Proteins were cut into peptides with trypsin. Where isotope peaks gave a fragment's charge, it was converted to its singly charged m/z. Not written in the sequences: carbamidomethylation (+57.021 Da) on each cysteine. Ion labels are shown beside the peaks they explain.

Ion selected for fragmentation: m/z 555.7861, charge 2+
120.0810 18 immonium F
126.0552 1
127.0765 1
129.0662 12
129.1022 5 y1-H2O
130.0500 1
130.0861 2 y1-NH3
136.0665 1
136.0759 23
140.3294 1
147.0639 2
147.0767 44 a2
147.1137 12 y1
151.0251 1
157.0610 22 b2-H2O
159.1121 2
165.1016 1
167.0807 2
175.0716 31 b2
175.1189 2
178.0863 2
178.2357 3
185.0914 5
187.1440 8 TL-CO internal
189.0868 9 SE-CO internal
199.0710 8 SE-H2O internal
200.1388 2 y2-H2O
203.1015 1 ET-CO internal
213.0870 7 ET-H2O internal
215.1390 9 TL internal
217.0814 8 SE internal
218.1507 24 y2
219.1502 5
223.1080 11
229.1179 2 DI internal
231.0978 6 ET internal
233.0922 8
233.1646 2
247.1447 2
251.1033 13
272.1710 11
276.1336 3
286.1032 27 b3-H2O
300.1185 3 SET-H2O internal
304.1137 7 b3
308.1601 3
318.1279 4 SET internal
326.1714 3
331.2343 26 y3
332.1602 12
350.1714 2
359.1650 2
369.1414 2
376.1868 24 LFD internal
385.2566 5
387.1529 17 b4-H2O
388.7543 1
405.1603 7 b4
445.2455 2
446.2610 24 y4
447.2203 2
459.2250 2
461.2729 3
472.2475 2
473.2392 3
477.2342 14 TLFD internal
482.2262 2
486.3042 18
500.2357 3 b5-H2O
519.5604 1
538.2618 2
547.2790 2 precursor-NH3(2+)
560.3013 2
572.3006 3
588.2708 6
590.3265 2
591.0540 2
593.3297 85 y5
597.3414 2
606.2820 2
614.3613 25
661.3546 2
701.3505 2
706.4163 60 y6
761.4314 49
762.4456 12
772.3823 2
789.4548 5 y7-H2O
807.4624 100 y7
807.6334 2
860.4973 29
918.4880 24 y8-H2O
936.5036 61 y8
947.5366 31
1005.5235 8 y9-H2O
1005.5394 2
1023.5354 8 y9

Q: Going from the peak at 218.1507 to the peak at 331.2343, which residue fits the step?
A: gap=113.0836; residue=leucine or isoleucine (L/I); residue mass=113.0841

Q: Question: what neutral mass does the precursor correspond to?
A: 1109.558 Da; that is (m/z − 1.00728) times 2.

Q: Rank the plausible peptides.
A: {"SSETLFDIAK": "99%"}